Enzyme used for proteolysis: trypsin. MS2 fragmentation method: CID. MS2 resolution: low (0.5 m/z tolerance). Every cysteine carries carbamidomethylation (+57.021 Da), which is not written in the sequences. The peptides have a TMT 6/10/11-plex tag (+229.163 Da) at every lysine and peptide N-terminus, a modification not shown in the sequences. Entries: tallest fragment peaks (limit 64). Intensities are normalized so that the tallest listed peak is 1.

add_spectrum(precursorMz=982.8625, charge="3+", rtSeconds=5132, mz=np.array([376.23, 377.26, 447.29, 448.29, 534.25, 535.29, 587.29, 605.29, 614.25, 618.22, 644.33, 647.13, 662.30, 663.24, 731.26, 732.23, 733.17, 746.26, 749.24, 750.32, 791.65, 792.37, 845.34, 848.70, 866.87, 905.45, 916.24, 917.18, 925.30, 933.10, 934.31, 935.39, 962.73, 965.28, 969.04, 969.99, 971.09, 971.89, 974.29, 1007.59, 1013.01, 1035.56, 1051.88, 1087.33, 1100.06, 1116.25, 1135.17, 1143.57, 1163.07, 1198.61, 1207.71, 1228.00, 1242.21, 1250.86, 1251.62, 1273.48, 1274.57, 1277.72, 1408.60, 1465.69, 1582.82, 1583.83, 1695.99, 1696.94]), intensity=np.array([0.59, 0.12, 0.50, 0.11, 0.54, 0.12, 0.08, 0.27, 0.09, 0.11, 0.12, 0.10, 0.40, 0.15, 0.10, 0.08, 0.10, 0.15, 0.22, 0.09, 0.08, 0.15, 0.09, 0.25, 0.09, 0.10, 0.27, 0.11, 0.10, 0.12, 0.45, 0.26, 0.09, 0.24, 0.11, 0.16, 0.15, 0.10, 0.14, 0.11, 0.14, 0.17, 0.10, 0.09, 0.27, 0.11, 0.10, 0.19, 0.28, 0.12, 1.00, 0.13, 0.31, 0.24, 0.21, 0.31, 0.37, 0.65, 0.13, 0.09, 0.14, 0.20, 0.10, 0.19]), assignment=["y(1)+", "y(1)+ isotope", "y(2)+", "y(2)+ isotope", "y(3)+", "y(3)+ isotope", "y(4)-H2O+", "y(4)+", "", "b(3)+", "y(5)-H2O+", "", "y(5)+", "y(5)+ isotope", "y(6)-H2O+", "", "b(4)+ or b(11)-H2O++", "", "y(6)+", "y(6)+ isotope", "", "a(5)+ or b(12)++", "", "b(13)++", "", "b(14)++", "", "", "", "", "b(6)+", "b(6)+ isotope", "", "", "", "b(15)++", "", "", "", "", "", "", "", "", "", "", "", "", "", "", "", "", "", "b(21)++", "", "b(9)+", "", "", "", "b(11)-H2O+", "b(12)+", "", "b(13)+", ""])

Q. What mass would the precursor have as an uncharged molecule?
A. From (m/z − 1.00728) × 3 we get 2945.566 Da.

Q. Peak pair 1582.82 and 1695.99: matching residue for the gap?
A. Difference 113.17, in line with leucine or isoleucine (L/I) (residue mass 113.08).

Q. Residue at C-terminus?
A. K, that is, lysine.

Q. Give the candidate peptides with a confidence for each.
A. QFIDSNPNQPLVILEMESGASAK (confidence 0.99)

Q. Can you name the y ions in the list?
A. y1, y2, y3, y4, y5 and y6.